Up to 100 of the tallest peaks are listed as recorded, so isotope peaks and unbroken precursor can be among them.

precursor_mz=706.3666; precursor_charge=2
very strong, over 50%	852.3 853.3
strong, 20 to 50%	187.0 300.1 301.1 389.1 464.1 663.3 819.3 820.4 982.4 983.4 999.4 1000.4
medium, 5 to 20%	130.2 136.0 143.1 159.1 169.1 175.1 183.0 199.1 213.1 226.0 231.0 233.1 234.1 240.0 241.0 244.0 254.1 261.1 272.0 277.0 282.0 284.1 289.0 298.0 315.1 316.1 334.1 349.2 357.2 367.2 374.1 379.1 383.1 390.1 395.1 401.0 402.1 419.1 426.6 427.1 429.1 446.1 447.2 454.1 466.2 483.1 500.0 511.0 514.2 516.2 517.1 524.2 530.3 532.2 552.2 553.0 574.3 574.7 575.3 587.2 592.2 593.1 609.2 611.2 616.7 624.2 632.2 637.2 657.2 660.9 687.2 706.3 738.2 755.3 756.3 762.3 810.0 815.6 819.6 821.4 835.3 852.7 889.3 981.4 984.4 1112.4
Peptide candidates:
- EGILFPYQYGPK	99%
Chemical formula: C69H98N14O18; Calculated monoisotopic mass: 1410.7184 Da; Mass error: +0.2 ppm; Share of listed intensity explained: 42%; Bonds covered: 8 of 11; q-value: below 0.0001; Source protein: Cysteine--tRNA ligase (cysS, Q10XJ9); Residues: 328-339; Neutral mass: 1410.719 Da
Marked peaks: Y immonium = 136.0; a2 = 159.1; b2-H2O = 169.1; b2 = 187.0; y2-H2O = 226.0; y2 = 244.0; a3 = 272.0; b3-H2O = 282.0; y3-NH3 = 284.1; b3 = 300.1; b4-H2O = 395.1; y7^2+ = 426.6; y4-H2O = 446.1; y4 = 464.1; a5 = 532.2; y5-H2O = 574.3; y5-NH3 = 575.3; y5 = 592.2; y5 isotope = 593.1; y6-NH3 = 738.2; y6 = 755.3; y6 isotope = 756.3; y7-NH3 = 835.3; y7 = 852.3; y8-H2O = 981.4; y8-NH3 = 982.4; y8-NH3 isotope = 983.4; y8 = 999.4; y8 isotope = 1000.4; y9 = 1112.4

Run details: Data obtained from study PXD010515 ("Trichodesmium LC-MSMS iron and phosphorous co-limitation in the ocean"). The sample under study is from Trichodesmium erythraeum IMS101. Conditions of this sample: strain: IMS101. The digest was prepared with trypsin. The instrument in this experiment was Orbitrap Fusion. Fragments were measured at unit resolution, so match them within 0.5 m/z.